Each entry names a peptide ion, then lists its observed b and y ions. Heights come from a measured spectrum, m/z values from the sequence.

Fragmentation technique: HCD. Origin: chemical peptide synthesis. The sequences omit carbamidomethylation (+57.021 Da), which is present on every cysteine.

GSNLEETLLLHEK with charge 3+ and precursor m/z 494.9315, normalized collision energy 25
	mass_to_charge:145.061; RelativeIntensity:0.31; ion:b2
	mass_to_charge:147.113; RelativeIntensity:0.06; ion:y1
	mass_to_charge:259.104; RelativeIntensity:0.16; ion:b3
	mass_to_charge:263.653; RelativeIntensity:0.02; ion:y4++
	mass_to_charge:276.155; RelativeIntensity:0.10; ion:y2
	mass_to_charge:320.195; RelativeIntensity:0.10; ion:y5++
	mass_to_charge:372.188; RelativeIntensity:0.07; ion:b4
	mass_to_charge:376.737; RelativeIntensity:0.07; ion:y6++
	mass_to_charge:413.214; RelativeIntensity:0.26; ion:y3
	mass_to_charge:427.261; RelativeIntensity:0.13; ion:y7++
	mass_to_charge:491.782; RelativeIntensity:0.32; ion:y8++
	mass_to_charge:501.230; RelativeIntensity:0.02; ion:b5
	mass_to_charge:526.298; RelativeIntensity:0.44; ion:y4
	mass_to_charge:556.303; RelativeIntensity:0.70; ion:y9++
	mass_to_charge:612.845; RelativeIntensity:0.78; ion:y10++
	mass_to_charge:630.273; RelativeIntensity:0.01; ion:b6
	mass_to_charge:639.382; RelativeIntensity:0.49; ion:y5
	mass_to_charge:669.867; RelativeIntensity:1.00; ion:y11++
	mass_to_charge:713.383; RelativeIntensity:0.02; ion:y12++
	mass_to_charge:731.321; RelativeIntensity:0.04; ion:b7
	mass_to_charge:752.466; RelativeIntensity:0.21; ion:y6
	mass_to_charge:844.405; RelativeIntensity:0.01; ion:b8
	mass_to_charge:853.514; RelativeIntensity:0.23; ion:y7
	mass_to_charge:982.557; RelativeIntensity:0.20; ion:y8
	mass_to_charge:1111.599; RelativeIntensity:0.21; ion:y9

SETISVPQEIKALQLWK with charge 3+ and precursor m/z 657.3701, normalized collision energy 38
	mass_to_charge:147.113; RelativeIntensity:0.23; ion:y1
	mass_to_charge:217.082; RelativeIntensity:0.88; ion:b2
	mass_to_charge:318.130; RelativeIntensity:0.33; ion:b3
	mass_to_charge:333.192; RelativeIntensity:0.33; ion:y2
	mass_to_charge:446.276; RelativeIntensity:0.11; ion:y3
	mass_to_charge:574.335; RelativeIntensity:0.09; ion:y4
	mass_to_charge:628.872; RelativeIntensity:0.08; ion:y10++
	mass_to_charge:677.398; RelativeIntensity:1.00; ion:y11++
	mass_to_charge:687.419; RelativeIntensity:0.09; ion:y5
	mass_to_charge:726.932; RelativeIntensity:0.03; ion:y12++
	mass_to_charge:758.456; RelativeIntensity:0.26; ion:y6
	mass_to_charge:770.448; RelativeIntensity:0.03; ion:y13++
	mass_to_charge:886.551; RelativeIntensity:0.27; ion:y7
	mass_to_charge:999.635; RelativeIntensity:0.15; ion:y8
	mass_to_charge:1128.678; RelativeIntensity:0.21; ion:y9
	mass_to_charge:1353.789; RelativeIntensity:0.26; ion:y11

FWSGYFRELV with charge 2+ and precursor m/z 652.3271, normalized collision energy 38
	mass_to_charge:118.086; RelativeIntensity:0.02; ion:y1
	mass_to_charge:334.155; RelativeIntensity:0.13; ion:b2
	mass_to_charge:516.314; RelativeIntensity:0.04; ion:y4
	mass_to_charge:663.382; RelativeIntensity:0.11; ion:y5
	mass_to_charge:826.446; RelativeIntensity:0.08; ion:y6
	mass_to_charge:883.467; RelativeIntensity:0.28; ion:y7
	mass_to_charge:970.499; RelativeIntensity:1.00; ion:y8
	mass_to_charge:1156.579; RelativeIntensity:0.11; ion:y9

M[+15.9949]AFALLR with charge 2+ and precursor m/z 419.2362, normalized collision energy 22
	mass_to_charge:175.119; RelativeIntensity:0.08; ion:y1
	mass_to_charge:219.080; RelativeIntensity:0.42; ion:b2
	mass_to_charge:288.203; RelativeIntensity:0.16; ion:y2
	mass_to_charge:310.200; RelativeIntensity:0.05; ion:y5++
	mass_to_charge:345.719; RelativeIntensity:0.01; ion:y6++
	mass_to_charge:366.148; RelativeIntensity:0.24; ion:b3
	mass_to_charge:401.287; RelativeIntensity:0.26; ion:y3
	mass_to_charge:437.185; RelativeIntensity:0.04; ion:b4
	mass_to_charge:472.324; RelativeIntensity:0.60; ion:y4
	mass_to_charge:550.269; RelativeIntensity:0.02; ion:b5
	mass_to_charge:619.393; RelativeIntensity:1.00; ion:y5
	mass_to_charge:663.353; RelativeIntensity:0.01; ion:b6
	mass_to_charge:690.430; RelativeIntensity:0.22; ion:y6

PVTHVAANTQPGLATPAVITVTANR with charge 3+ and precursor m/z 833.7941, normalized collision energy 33
	mass_to_charge:175.119; RelativeIntensity:0.06; ion:y1
	mass_to_charge:197.128; RelativeIntensity:0.05; ion:b2
	mass_to_charge:289.162; RelativeIntensity:0.02; ion:y2
	mass_to_charge:298.176; RelativeIntensity:0.02; ion:b3
	mass_to_charge:303.174; RelativeIntensity:0.01; ion:b6++
	mass_to_charge:338.692; RelativeIntensity:0.01; ion:b7++
	mass_to_charge:360.199; RelativeIntensity:0.03; ion:y3
	mass_to_charge:395.714; RelativeIntensity:0.05; ion:b8++
	mass_to_charge:435.235; RelativeIntensity:0.12; ion:b4
	mass_to_charge:446.238; RelativeIntensity:0.11; ion:b9++
	mass_to_charge:461.247; RelativeIntensity:0.10; ion:y4
	mass_to_charge:510.267; RelativeIntensity:0.13; ion:b10++
	mass_to_charge:521.306; RelativeIntensity:0.09; ion:y10++
	mass_to_charge:534.303; RelativeIntensity:0.19; ion:b5
	mass_to_charge:558.793; RelativeIntensity:0.03; ion:b11++
	mass_to_charge:560.315; RelativeIntensity:0.09; ion:y5
	mass_to_charge:571.830; RelativeIntensity:0.04; ion:y11++
	mass_to_charge:587.304; RelativeIntensity:0.08; ion:b12++
	mass_to_charge:605.341; RelativeIntensity:0.14; ion:b6
	mass_to_charge:643.846; RelativeIntensity:0.04; ion:b13++
	mass_to_charge:661.363; RelativeIntensity:0.24; ion:y6
	mass_to_charge:676.378; RelativeIntensity:0.13; ion:b7
	mass_to_charge:679.365; RelativeIntensity:0.03; ion:b14++
	mass_to_charge:729.889; RelativeIntensity:0.01; ion:b15++
	mass_to_charge:740.928; RelativeIntensity:0.04; ion:y15++
	mass_to_charge:774.447; RelativeIntensity:0.26; ion:y7
	mass_to_charge:790.421; RelativeIntensity:0.15; ion:b8
	mass_to_charge:863.468; RelativeIntensity:0.01; ion:b18++
	mass_to_charge:873.515; RelativeIntensity:0.16; ion:y8
	mass_to_charge:891.468; RelativeIntensity:0.11; ion:b9
	mass_to_charge:944.552; RelativeIntensity:0.09; ion:y9
	mass_to_charge:1019.527; RelativeIntensity:0.39; ion:b10
	mass_to_charge:1041.605; RelativeIntensity:1.00; ion:y10
	mass_to_charge:1142.653; RelativeIntensity:0.21; ion:y11
	mass_to_charge:1173.601; RelativeIntensity:0.05; ion:b12
	mass_to_charge:1213.690; RelativeIntensity:0.18; ion:y12
	mass_to_charge:1286.685; RelativeIntensity:0.03; ion:b13
	mass_to_charge:1326.774; RelativeIntensity:0.02; ion:y13
	mass_to_charge:1357.722; RelativeIntensity:0.03; ion:b14
	mass_to_charge:1383.795; RelativeIntensity:0.03; ion:y14
	mass_to_charge:1458.770; RelativeIntensity:0.02; ion:b15
	mass_to_charge:1480.848; RelativeIntensity:0.13; ion:y15

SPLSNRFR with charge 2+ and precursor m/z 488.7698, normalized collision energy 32
	mass_to_charge:175.119; RelativeIntensity:0.69; ion:y1
	mass_to_charge:185.092; RelativeIntensity:0.67; ion:b2
	mass_to_charge:296.669; RelativeIntensity:0.06; ion:y4++
	mass_to_charge:298.176; RelativeIntensity:0.23; ion:b3
	mass_to_charge:322.187; RelativeIntensity:0.24; ion:y2
	mass_to_charge:340.185; RelativeIntensity:0.13; ion:y5++
	mass_to_charge:385.208; RelativeIntensity:0.10; ion:b4
	mass_to_charge:396.727; RelativeIntensity:0.17; ion:y6++
	mass_to_charge:401.714; RelativeIntensity:0.03; ion:b7++
	mass_to_charge:445.254; RelativeIntensity:1.00; ion:y7++
	mass_to_charge:478.288; RelativeIntensity:0.03; ion:y3
	mass_to_charge:499.251; RelativeIntensity:0.02; ion:b5
	mass_to_charge:592.331; RelativeIntensity:0.11; ion:y4
	mass_to_charge:655.352; RelativeIntensity:0.30; ion:b6
	mass_to_charge:679.363; RelativeIntensity:0.35; ion:y5
	mass_to_charge:792.448; RelativeIntensity:0.22; ion:y6
	mass_to_charge:802.421; RelativeIntensity:0.24; ion:b7

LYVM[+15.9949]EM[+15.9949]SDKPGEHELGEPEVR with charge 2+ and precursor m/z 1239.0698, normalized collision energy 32
	mass_to_charge:175.119; RelativeIntensity:0.23; ion:y1
	mass_to_charge:274.187; RelativeIntensity:0.40; ion:y2
	mass_to_charge:277.155; RelativeIntensity:0.35; ion:b2
	mass_to_charge:376.223; RelativeIntensity:0.10; ion:b3
	mass_to_charge:500.283; RelativeIntensity:0.89; ion:y4
	mass_to_charge:629.325; RelativeIntensity:0.09; ion:y5
	mass_to_charge:652.301; RelativeIntensity:0.09; ion:b5
	mass_to_charge:674.828; RelativeIntensity:0.08; ion:y12++
	mass_to_charge:686.347; RelativeIntensity:0.25; ion:y6
	mass_to_charge:738.876; RelativeIntensity:0.14; ion:y13++
	mass_to_charge:799.431; RelativeIntensity:0.25; ion:y7
	mass_to_charge:928.473; RelativeIntensity:0.16; ion:y8
	mass_to_charge:1001.395; RelativeIntensity:0.08; ion:b8
	mass_to_charge:1065.532; RelativeIntensity:0.34; ion:y9
	mass_to_charge:1251.596; RelativeIntensity:0.07; ion:y11
	mass_to_charge:1348.649; RelativeIntensity:1.00; ion:y12
	mass_to_charge:1476.744; RelativeIntensity:0.23; ion:y13
	mass_to_charge:1591.771; RelativeIntensity:0.11; ion:y14

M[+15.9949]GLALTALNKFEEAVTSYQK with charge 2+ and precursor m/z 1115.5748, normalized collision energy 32
	mass_to_charge:147.113; RelativeIntensity:0.21; ion:y1
	mass_to_charge:205.064; RelativeIntensity:0.34; ion:b2
	mass_to_charge:275.171; RelativeIntensity:0.40; ion:y2
	mass_to_charge:318.148; RelativeIntensity:0.82; ion:b3
	mass_to_charge:389.185; RelativeIntensity:0.83; ion:b4
	mass_to_charge:502.269; RelativeIntensity:0.22; ion:b5
	mass_to_charge:525.267; RelativeIntensity:0.58; ion:y4
	mass_to_charge:603.317; RelativeIntensity:0.22; ion:b6
	mass_to_charge:626.314; RelativeIntensity:1.00; ion:y5
	mass_to_charge:674.354; RelativeIntensity:0.18; ion:b7
	mass_to_charge:725.383; RelativeIntensity:0.37; ion:y6
	mass_to_charge:753.387; RelativeIntensity:0.22; ion:b14++
	mass_to_charge:796.420; RelativeIntensity:0.34; ion:y7
	mass_to_charge:864.944; RelativeIntensity:0.16; ion:y15++
	mass_to_charge:921.486; RelativeIntensity:0.14; ion:y16++
	mass_to_charge:925.463; RelativeIntensity:0.27; ion:y8
	mass_to_charge:957.004; RelativeIntensity:0.34; ion:y17++
	mass_to_charge:1054.505; RelativeIntensity:0.39; ion:y9
	mass_to_charge:1201.573; RelativeIntensity:0.56; ion:y10
	mass_to_charge:1329.668; RelativeIntensity:0.15; ion:y11
	mass_to_charge:1443.711; RelativeIntensity:0.53; ion:y12
	mass_to_charge:1556.796; RelativeIntensity:0.46; ion:y13
	mass_to_charge:1627.833; RelativeIntensity:0.37; ion:y14
	mass_to_charge:1705.883; RelativeIntensity:0.13; ion:b16
	mass_to_charge:1728.880; RelativeIntensity:0.48; ion:y15

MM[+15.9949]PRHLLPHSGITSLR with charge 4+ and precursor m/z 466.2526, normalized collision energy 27
	mass_to_charge:175.119; RelativeIntensity:0.08; ion:y1
	mass_to_charge:238.645; RelativeIntensity:0.03; ion:y4++
	mass_to_charge:266.622; RelativeIntensity:0.01; ion:b4++
	mass_to_charge:279.083; RelativeIntensity:0.12; ion:b2
	mass_to_charge:288.203; RelativeIntensity:0.03; ion:y2
	mass_to_charge:295.187; RelativeIntensity:0.03; ion:y5++
	mass_to_charge:335.152; RelativeIntensity:0.04; ion:b5++
	mass_to_charge:367.214; RelativeIntensity:0.03; ion:y7++
	mass_to_charge:375.235; RelativeIntensity:0.15; ion:y3
	mass_to_charge:377.197; RelativeIntensity:0.12; ion:b9+++
	mass_to_charge:391.694; RelativeIntensity:0.06; ion:b6++
	mass_to_charge:406.207; RelativeIntensity:0.06; ion:b10+++
	mass_to_charge:425.215; RelativeIntensity:0.09; ion:b11+++
	mass_to_charge:435.743; RelativeIntensity:0.04; ion:y8++
	mass_to_charge:448.236; RelativeIntensity:0.10; ion:b7++
	mass_to_charge:462.909; RelativeIntensity:0.05; ion:b12+++
	mass_to_charge:476.283; RelativeIntensity:0.52; ion:y4
	mass_to_charge:484.270; RelativeIntensity:0.29; ion:y9++
	mass_to_charge:496.592; RelativeIntensity:0.01; ion:b13+++
	mass_to_charge:496.762; RelativeIntensity:0.04; ion:b8++
	mass_to_charge:528.642; RelativeIntensity:1.00; ion:y14+++
	mass_to_charge:540.812; RelativeIntensity:0.06; ion:y10++
	mass_to_charge:563.297; RelativeIntensity:0.02; ion:b15+++
	mass_to_charge:565.292; RelativeIntensity:0.10; ion:b9++
	mass_to_charge:577.654; RelativeIntensity:0.23; ion:y15+++
	mass_to_charge:589.367; RelativeIntensity:0.09; ion:y5
	mass_to_charge:637.318; RelativeIntensity:0.09; ion:b11++
	mass_to_charge:646.388; RelativeIntensity:0.22; ion:y6
	mass_to_charge:665.883; RelativeIntensity:0.02; ion:y12++
	mass_to_charge:669.296; RelativeIntensity:0.06; ion:b5
	mass_to_charge:693.860; RelativeIntensity:0.02; ion:b12++
	mass_to_charge:733.420; RelativeIntensity:0.27; ion:y7
	mass_to_charge:870.479; RelativeIntensity:0.03; ion:y8
	mass_to_charge:895.464; RelativeIntensity:0.08; ion:b7
	mass_to_charge:967.532; RelativeIntensity:0.04; ion:y9

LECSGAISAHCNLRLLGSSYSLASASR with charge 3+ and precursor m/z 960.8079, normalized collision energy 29
	mass_to_charge:175.119; RelativeIntensity:0.09; ion:y1
	mass_to_charge:243.134; RelativeIntensity:0.17; ion:b2
	mass_to_charge:403.165; RelativeIntensity:0.13; ion:b3
	mass_to_charge:547.218; RelativeIntensity:0.04; ion:b5
	mass_to_charge:618.255; RelativeIntensity:0.17; ion:b6
	mass_to_charge:731.339; RelativeIntensity:0.06; ion:b7
	mass_to_charge:734.399; RelativeIntensity:0.05; ion:y14++
	mass_to_charge:785.367; RelativeIntensity:0.06; ion:b14++
	mass_to_charge:854.437; RelativeIntensity:0.03; ion:y8
	mass_to_charge:898.451; RelativeIntensity:0.08; ion:b16++
	mass_to_charge:927.978; RelativeIntensity:0.19; ion:y17++
	mass_to_charge:996.508; RelativeIntensity:0.33; ion:y18++
	mass_to_charge:1032.026; RelativeIntensity:0.28; ion:y19++
	mass_to_charge:1075.542; RelativeIntensity:1.00; ion:y20++
	mass_to_charge:1085.522; RelativeIntensity:0.10; ion:y11
	mass_to_charge:1132.084; RelativeIntensity:0.43; ion:y21++
	mass_to_charge:1167.603; RelativeIntensity:0.18; ion:y22++
	mass_to_charge:1196.114; RelativeIntensity:0.34; ion:y23++
	mass_to_charge:1239.630; RelativeIntensity:0.33; ion:y24++
	mass_to_charge:1319.645; RelativeIntensity:0.26; ion:y25++

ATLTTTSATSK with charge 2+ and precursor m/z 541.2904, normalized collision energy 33
	mass_to_charge:147.113; RelativeIntensity:0.14; ion:y1
	mass_to_charge:173.092; RelativeIntensity:0.26; ion:b2
	mass_to_charge:234.145; RelativeIntensity:0.11; ion:y2
	mass_to_charge:335.193; RelativeIntensity:0.16; ion:y3
	mass_to_charge:387.224; RelativeIntensity:0.04; ion:b4
	mass_to_charge:406.230; RelativeIntensity:0.10; ion:y4
	mass_to_charge:493.262; RelativeIntensity:0.17; ion:y5
	mass_to_charge:594.309; RelativeIntensity:0.29; ion:y6
	mass_to_charge:695.357; RelativeIntensity:0.67; ion:y7
	mass_to_charge:796.405; RelativeIntensity:1.00; ion:y8
	mass_to_charge:909.489; RelativeIntensity:0.41; ion:y9

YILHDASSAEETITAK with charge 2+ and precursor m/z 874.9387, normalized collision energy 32
	mass_to_charge:147.113; RelativeIntensity:0.18; ion:y1
	mass_to_charge:218.150; RelativeIntensity:0.24; ion:y2
	mass_to_charge:277.155; RelativeIntensity:0.45; ion:b2
	mass_to_charge:319.198; RelativeIntensity:0.47; ion:y3
	mass_to_charge:390.239; RelativeIntensity:0.04; ion:b3
	mass_to_charge:432.282; RelativeIntensity:0.09; ion:y4
	mass_to_charge:527.298; RelativeIntensity:0.17; ion:b4
	mass_to_charge:533.329; RelativeIntensity:0.16; ion:y5
	mass_to_charge:544.256; RelativeIntensity:0.05; ion:b10++
	mass_to_charge:608.778; RelativeIntensity:0.07; ion:b11++
	mass_to_charge:642.325; RelativeIntensity:0.21; ion:b5
	mass_to_charge:659.302; RelativeIntensity:0.07; ion:b12++
	mass_to_charge:662.372; RelativeIntensity:0.04; ion:y6
	mass_to_charge:680.323; RelativeIntensity:1.00; ion:y13++
	mass_to_charge:713.362; RelativeIntensity:0.13; ion:b6
	mass_to_charge:736.865; RelativeIntensity:0.47; ion:y14++
	mass_to_charge:766.367; RelativeIntensity:0.05; ion:b14++
	mass_to_charge:791.415; RelativeIntensity:0.07; ion:y7
	mass_to_charge:793.407; RelativeIntensity:0.04; ion:y15++
	mass_to_charge:800.394; RelativeIntensity:0.06; ion:b7
	mass_to_charge:862.452; RelativeIntensity:0.05; ion:y8
	mass_to_charge:949.484; RelativeIntensity:0.15; ion:y9
	mass_to_charge:958.463; RelativeIntensity:0.06; ion:b9
	mass_to_charge:1036.516; RelativeIntensity:0.22; ion:y10
	mass_to_charge:1087.505; RelativeIntensity:0.17; ion:b10
	mass_to_charge:1107.553; RelativeIntensity:0.37; ion:y11
	mass_to_charge:1216.548; RelativeIntensity:0.15; ion:b11
	mass_to_charge:1222.580; RelativeIntensity:0.63; ion:y12
	mass_to_charge:1317.596; RelativeIntensity:0.15; ion:b12
	mass_to_charge:1359.639; RelativeIntensity:0.27; ion:y13
	mass_to_charge:1430.680; RelativeIntensity:0.05; ion:b13
	mass_to_charge:1472.723; RelativeIntensity:0.12; ion:y14